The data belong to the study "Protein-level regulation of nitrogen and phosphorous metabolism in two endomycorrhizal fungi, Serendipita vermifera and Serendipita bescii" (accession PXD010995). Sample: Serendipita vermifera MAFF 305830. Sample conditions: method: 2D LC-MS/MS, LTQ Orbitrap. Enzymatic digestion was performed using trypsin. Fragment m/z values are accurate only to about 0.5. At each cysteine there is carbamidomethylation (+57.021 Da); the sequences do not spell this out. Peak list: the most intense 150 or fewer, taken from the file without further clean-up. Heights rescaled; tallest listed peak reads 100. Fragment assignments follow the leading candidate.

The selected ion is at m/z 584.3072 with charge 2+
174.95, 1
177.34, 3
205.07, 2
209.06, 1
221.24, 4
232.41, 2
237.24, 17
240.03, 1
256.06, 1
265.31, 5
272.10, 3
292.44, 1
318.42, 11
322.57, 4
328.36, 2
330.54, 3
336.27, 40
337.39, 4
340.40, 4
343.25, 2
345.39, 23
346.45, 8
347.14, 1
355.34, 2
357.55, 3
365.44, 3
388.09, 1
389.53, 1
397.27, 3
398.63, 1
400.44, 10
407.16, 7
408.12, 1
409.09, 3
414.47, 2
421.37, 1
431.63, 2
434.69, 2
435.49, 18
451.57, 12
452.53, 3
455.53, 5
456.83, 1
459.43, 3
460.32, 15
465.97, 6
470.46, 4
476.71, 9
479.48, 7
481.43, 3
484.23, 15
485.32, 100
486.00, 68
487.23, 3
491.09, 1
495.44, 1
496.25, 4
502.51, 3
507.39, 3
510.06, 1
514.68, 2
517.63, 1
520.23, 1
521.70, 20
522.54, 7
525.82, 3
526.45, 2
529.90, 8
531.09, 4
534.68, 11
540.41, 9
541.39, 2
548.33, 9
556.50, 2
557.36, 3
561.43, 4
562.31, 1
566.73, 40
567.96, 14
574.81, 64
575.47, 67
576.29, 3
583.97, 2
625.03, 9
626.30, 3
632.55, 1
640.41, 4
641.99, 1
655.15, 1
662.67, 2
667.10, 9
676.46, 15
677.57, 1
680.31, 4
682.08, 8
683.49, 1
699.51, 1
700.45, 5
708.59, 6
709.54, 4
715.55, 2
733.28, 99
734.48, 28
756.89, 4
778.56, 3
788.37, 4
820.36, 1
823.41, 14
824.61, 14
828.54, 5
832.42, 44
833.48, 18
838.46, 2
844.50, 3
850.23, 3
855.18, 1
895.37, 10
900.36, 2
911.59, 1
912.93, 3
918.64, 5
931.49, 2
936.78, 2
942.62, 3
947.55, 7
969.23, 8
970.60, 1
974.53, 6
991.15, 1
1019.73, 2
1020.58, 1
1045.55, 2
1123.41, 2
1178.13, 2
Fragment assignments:
m/z 345.39: y3
m/z 460.32: y4
m/z 676.46: y6
m/z 733.28: y7
m/z 832.42: y8
m/z 485.32: y9^2
m/z 336.27: b3
m/z 435.49: b4
m/z 708.59: b7
m/z 823.41: b8
m/z 557.36: y5-H2O
m/z 318.42: b3-H2O
m/z 918.64: b9-H2O
m/z 574.81: p-H2O^2
m/z 677.57: y6 13C
m/z 734.48: y7 13C
m/z 833.48: y8 13C
Best match: VVHVGTDDLGR
Assignment confidence: 99%
Theoretical neutral mass: 1166.6044 Da
Error: -3.9 ppm
Backbone bonds with an ion: 6 of 10
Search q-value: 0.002
Source protein: Superoxide dismutase [Cu-Zn] (M408DRAFT_15679, A0A0C3BF15)
Protein positions: 127-137
Organism: Serendipita vermifera
Neutral mass: 1166.600 Da